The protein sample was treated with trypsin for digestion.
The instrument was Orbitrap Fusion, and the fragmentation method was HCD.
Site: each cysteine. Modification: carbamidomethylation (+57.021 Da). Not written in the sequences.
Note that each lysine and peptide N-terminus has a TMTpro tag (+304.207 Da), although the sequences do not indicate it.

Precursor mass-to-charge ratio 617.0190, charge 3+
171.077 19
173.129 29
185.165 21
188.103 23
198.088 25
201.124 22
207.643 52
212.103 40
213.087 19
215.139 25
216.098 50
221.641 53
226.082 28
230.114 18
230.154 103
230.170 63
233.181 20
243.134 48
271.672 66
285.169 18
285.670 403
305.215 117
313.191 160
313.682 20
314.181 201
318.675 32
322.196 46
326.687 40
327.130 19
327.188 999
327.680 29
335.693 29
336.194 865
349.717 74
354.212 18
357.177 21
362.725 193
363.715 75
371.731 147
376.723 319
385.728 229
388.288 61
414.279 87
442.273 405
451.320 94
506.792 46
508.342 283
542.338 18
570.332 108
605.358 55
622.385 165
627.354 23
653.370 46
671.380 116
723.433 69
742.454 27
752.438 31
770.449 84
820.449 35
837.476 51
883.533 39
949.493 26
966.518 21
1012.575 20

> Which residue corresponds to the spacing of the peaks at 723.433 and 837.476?
The gap amounts to 114.043; the matching residue is asparagine (N) at residue mass 114.043.

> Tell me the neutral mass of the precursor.
Multiplying (m/z − 1.00728) by 3 gives a neutral mass of 1848.035 Da.

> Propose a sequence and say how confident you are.
HQTVLENTNGK
Confidence in the match: very high

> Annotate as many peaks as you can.
327.188 -> b3-H2O++ | 336.194 -> b3++ | 442.273 -> b1 | 285.670 -> b2++ | 376.723 -> b4-H2O++ | 508.342 -> y2 | 385.728 -> b4++ | 622.385 -> y3 | 305.215 -> intact tag | 671.380 -> b3 | 570.332 -> b2 | 451.320 -> y1 | 414.279 -> a1 | 770.449 -> b4 | 723.433 -> y4 | 605.358 -> y3-NH3 | 221.641 -> b1++ | 837.476 -> y5 | 216.098 -> internal NT | 243.134 -> internal LE | 506.792 -> b6++ | 653.370 -> b3-H2O | 212.103 -> internal QT-H2O | 883.533 -> b5 | 820.449 -> y5-NH3 | 752.438 -> b4-H2O | 327.680 -> b3-NH3++ | 173.129 -> internal TV-CO | 742.454 -> a4 | 949.493 -> y6-NH3 | 215.139 -> internal LE-CO | 198.088 -> internal NT-H2O | 188.103 -> internal NT-CO | 201.124 -> internal TV | 966.518 -> y6 | 357.177 -> internal LEN | 1012.575 -> b6 | 542.338 -> a2 | 230.114 -> internal QT

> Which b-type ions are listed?
b1, b2, b3, b4, b5 and b6.

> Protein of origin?
Serotransferrin (Tf, P12346), residues 554 to 564 (shared; other genes: 1).

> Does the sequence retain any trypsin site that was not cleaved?
No missed sites.